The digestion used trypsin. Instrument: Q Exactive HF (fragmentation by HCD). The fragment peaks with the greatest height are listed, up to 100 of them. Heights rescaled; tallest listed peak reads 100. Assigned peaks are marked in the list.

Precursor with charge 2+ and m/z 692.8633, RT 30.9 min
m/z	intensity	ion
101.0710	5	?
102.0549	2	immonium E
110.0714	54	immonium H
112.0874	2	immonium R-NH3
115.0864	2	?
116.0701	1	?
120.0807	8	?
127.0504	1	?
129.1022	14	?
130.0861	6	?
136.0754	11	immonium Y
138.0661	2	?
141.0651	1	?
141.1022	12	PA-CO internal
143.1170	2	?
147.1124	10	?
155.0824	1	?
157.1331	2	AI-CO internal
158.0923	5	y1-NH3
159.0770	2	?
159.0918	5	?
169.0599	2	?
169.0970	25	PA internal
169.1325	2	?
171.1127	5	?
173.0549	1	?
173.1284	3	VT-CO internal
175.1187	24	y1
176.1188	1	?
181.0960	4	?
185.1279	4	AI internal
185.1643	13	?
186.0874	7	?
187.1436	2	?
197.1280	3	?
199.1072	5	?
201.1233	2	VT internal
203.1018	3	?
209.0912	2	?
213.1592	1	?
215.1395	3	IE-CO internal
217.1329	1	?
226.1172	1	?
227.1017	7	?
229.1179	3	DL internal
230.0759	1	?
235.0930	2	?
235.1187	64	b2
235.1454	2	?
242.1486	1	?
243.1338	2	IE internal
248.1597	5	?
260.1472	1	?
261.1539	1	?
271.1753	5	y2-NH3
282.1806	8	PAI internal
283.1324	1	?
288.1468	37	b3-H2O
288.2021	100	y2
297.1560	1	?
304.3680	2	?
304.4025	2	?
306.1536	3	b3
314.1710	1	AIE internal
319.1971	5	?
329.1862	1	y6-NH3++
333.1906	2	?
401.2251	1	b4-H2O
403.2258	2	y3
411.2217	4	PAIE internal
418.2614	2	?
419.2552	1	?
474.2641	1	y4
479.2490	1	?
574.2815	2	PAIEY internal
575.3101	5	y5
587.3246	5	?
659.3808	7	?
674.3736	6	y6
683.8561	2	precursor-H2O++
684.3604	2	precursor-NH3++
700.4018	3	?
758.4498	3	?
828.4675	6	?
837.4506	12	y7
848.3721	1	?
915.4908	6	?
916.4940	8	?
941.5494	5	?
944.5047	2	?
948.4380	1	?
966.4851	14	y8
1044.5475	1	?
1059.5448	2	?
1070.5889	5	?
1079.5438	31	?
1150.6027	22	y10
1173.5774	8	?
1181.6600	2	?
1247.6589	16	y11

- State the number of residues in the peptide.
  Number of residues: 12.

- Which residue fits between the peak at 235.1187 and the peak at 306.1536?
  For a gap of 71.0349, the match is alanine (A), with residue mass 71.0371.

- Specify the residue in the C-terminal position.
  Residue: arginine (R).

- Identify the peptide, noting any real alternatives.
  HPAIEYVTADLR
Certainty: almost certain, 99%

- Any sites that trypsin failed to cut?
  None present.

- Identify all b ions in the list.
  b2 and b3.

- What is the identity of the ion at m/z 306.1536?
  At m/z 306.1536: b3, corresponding to the first 3 residues (HPA), charge 1+.

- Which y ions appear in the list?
  y1, y2, y3, y4, y5, y6, y7, y8, y10 and y11.